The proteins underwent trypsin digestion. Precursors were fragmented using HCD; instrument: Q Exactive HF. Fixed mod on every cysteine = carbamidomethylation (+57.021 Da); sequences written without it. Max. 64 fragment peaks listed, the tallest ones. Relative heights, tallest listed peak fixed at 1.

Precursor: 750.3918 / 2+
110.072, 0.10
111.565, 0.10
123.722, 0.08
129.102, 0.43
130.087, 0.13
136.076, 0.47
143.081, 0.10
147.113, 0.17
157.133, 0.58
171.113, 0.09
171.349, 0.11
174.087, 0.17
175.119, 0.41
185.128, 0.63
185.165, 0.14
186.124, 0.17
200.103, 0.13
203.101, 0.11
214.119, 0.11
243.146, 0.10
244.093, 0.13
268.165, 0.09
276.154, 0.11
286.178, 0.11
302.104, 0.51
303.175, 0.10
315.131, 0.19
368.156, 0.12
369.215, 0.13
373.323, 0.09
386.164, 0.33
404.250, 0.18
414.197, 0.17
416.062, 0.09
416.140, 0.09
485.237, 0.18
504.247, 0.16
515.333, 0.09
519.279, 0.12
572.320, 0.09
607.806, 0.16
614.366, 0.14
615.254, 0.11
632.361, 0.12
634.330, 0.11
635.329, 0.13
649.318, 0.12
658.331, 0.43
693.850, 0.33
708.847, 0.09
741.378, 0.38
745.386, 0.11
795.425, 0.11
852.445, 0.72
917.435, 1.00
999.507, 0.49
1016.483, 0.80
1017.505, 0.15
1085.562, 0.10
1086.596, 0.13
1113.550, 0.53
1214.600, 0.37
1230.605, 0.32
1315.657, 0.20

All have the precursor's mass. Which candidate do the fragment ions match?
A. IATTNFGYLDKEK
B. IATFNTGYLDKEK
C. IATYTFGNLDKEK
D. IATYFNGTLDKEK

A
In terms of matched b and y ions, the counts are 16 for A, 14 for B, 12 for C and 12 for D.

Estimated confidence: 0.99
Marked peaks: 852.445 [y7+], 185.128 [b2+], 157.133 [a2+], 1113.550 [y9+], 999.507 [y8+], 136.076 [imm. Y], 658.331 [y11++], 129.102 [y1-H2O+], 741.378 [prec-H2O++], 1214.600 [y10+], 693.850 [y12++], 1315.657 [y11+], 404.250 [y3+], 147.113 [y1+], 607.806 [y10++], 369.215 [b4-H2O+], 130.087 [y1-NH3+], 632.361 [y5+], 649.318 [y11-H2O++], 519.279 [y4+], 286.178 [b3+], 276.154 [y2+], 203.101 [int(TT)], 795.425 [y6+], 268.165 [b3-H2O+]
Probably mixed in: AAGADVVGDDDLVQR [z=2] - 143.081 [b2+], 175.119 [y1+], 200.103 [b3+], 303.175 [y2+], 386.164 [b5+], 485.237 [b6+], 515.333 [y4+], 745.386 [y6+], 917.435 [y8+]